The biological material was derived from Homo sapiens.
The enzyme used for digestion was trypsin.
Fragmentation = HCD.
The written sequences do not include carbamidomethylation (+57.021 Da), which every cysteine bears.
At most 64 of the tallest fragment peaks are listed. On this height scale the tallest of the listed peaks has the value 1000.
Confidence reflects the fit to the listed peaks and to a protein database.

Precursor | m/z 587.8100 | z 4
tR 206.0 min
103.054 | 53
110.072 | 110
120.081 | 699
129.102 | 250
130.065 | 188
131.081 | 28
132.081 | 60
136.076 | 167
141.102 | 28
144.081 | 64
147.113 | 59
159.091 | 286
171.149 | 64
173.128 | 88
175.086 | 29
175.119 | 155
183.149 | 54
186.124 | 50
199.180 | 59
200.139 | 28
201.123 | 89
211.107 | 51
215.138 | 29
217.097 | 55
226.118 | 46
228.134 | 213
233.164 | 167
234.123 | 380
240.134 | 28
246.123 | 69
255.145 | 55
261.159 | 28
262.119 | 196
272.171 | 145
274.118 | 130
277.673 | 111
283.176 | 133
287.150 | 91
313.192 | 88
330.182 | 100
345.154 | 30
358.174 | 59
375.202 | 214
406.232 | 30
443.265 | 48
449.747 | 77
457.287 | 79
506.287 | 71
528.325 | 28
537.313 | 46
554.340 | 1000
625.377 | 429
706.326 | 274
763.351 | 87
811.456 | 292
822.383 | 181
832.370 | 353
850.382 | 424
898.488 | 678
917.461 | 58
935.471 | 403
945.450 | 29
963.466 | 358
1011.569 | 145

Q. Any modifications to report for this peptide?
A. Nope.

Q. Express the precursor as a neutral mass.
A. The neutral mass is 2347.211 Da, from (m/z − 1.00728) × 4.

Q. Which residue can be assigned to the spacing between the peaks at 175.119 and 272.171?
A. The peaks are 97.052 apart, matching proline (P) with residue mass 97.053.

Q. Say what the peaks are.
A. y_1 at 175.119, y_2 at 272.171, y_4 at 457.287, y_5 at 554.340, y_5^2+ at 277.673, y_6 at 625.377, y_6^2+ at 313.192, y_7 at 811.456, y_7^2+ at 406.232, y_8 at 898.488, y_8^2+ at 449.747, y_9 at 1011.569, y_9^2+ at 506.287, b_5 at 706.326, b_6 at 763.351, b_7 at 850.382, b_8 at 963.466, y_2-NH3 at 255.145, y_5-NH3 at 537.313, b_2-NH3 at 287.150, b_2-NH3^2+ at 144.081, b_5-NH3^2+ at 345.154, b_7-H2O at 832.370, b_8-H2O at 945.450, a_7 at 822.383, a_8 at 935.471, int SI-CO at 173.128, int GK at 186.124, int IN-CO at 200.139, int SI at 201.123, int APG at 226.118, int IN at 228.134, int FI-CO at 233.164, int NF-CO at 234.123, int SW-CO at 246.123, int FI at 261.159, int NF at 262.119, int SW at 274.118, int PGK at 283.176, int INF at 375.202, imm F at 120.081, imm W at 159.091

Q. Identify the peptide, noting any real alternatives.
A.
1. FRWTDGSIINFISWAPGKPR: probable, 90%

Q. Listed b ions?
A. b5, b6, b7 and b8.

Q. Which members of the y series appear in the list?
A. y1, y2, y4, y5, y6, y7, y8 and y9.

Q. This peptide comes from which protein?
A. C-type mannose receptor 2 (MRC2, Q9UBG0), residues 900 to 919.

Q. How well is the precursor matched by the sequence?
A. m/z calculated: 587.8129. Resulting error: -5.0 ppm.